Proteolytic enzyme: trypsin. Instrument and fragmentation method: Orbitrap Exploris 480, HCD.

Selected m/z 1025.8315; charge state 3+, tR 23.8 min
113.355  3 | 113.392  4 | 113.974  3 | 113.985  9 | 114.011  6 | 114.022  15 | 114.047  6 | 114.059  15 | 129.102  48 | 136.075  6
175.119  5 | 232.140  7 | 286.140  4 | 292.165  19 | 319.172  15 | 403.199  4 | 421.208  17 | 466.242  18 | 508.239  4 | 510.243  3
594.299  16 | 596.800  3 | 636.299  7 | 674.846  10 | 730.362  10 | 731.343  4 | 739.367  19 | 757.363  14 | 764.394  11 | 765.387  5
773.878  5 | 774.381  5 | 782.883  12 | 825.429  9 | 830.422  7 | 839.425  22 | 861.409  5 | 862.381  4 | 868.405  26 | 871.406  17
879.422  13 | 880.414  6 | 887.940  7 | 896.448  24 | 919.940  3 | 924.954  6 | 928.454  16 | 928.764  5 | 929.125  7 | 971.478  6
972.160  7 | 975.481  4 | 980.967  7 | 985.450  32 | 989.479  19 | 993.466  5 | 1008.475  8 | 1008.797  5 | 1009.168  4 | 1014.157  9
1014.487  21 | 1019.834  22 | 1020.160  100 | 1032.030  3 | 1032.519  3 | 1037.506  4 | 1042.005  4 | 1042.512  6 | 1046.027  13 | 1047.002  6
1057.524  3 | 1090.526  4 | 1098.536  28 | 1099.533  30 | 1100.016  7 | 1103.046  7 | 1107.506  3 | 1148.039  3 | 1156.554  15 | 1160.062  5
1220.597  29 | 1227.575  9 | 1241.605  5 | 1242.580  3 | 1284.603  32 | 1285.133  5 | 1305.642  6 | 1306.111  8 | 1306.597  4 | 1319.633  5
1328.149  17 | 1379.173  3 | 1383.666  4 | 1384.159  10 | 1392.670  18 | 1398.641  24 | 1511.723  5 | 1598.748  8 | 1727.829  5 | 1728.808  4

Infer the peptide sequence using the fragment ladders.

Precursor neutral mass is 3074.473 Da (m/z 1025.8315, charge state 3+).

From the C-terminus, the y series, with water plus one proton (19.018) as its origin:
y1 175.119: +156.101 = R
y2 232.140: +57.021 = G
y3 319.172: +87.032 = S
y4 466.242: +147.070 = F
y5 594.299: +128.057 = Q
y6 757.363: +163.064 = Y
y7 871.406: +114.043 = N
y8 985.450: +114.044 = N
y9 1098.536: +113.086 = L/I
y10 1227.575: +129.039 = E
y11 1284.603: +57.028 = G
y12 1398.641: +114.038 = N
y13 1511.723: +113.082 = L/I
y14 1598.748: +87.025 = S
Subtracting the last y ion from MH+: 1476.73 = a gap, not read here

b ladder from the N-terminus, baseline proton = 1.007:
b2 292.165: +291.158 = a gap (could be K + Y, in either order)
b3 421.208: +129.043 = E
b4 508.239: +87.031 = S
b5 636.299: +128.060 = Q
b6 764.394: +128.095 = K
b7 879.422: +115.028 = D
b8 993.466: +114.044 = N
b? 1107.506: +114.040 = a gap consistent with N, or G + G
b? 1220.597: +113.091 = L/I

The complement of y 1598.748 lies 257.14 from b 1220.597: a gap (could be E + K, or R + T, in either order)

Together the steps give <291.158>ESQKDN<114.040>L<257.14>SLNGELNNYQFSGR, with each open stretch written as its mass. L stands for leucine or isoleucine, which have the same mass.

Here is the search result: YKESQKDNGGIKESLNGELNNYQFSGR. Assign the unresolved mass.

291.158 = YK (calculated 291.158)
114.040 = GG (calculated 114.043)
257.14 = KE (calculated 257.138)
Its calculated mass is 3074.469 Da, and the precursor gives 3074.473.

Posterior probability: 99%
What each peak is:
  136.08 immonium Y
  175.12 y1
  232.14 y2
  292.17 b2
  319.17 y3
  403.20 b3-H2O
  421.21 b3
  466.24 y4
  508.24 b4
  594.30 y5
  636.30 b5
  674.85 b12^2+
  730.36 b13-H2O^2+
  739.37 b13^2+
  757.36 y6
  764.39 b6
  773.88 b14-H2O^2+
  774.38 b14-H2O^2+ isotope
  782.88 b14^2+
  830.42 b15-H2O^2+
  839.43 b15^2+
  861.41 b7-H2O
  871.41 y7
  879.42 b7
  887.94 b16-NH3^2+
  896.45 b16^2+
  919.94 y16-NH3^2+
  924.95 b17^2+
  928.45 y16^2+
  971.48 y26^3+
  980.97 b18-NH3^2+
  985.45 y8
  989.48 b18^2+
  993.47 b8
  1019.83 precursor-H2O^3+
  1020.16 precursor-NH3^3+
  1037.51 b19-NH3^2+
  1042.01 y19^2+
  1042.51 y19^2+ isotope
  1046.03 b19^2+
  1090.53 y20-NH3^2+
  1098.54 y9
  1099.53 y9 isotope
  1103.05 b20^2+
  1107.51 b10
  1148.04 y21-NH3^2+
  1156.55 y21^2+
  1160.06 b21^2+
  1220.60 b11
  1227.58 y10
  1241.61 b22^2+
  1284.60 y11
  1319.63 y24-NH3^2+
  1328.15 y24^2+
  1379.17 b24^2+
  1383.67 y25-H2O^2+
  1384.16 y25-NH3^2+
  1392.67 y25^2+
  1398.64 y12
  1511.72 y13
  1598.75 y14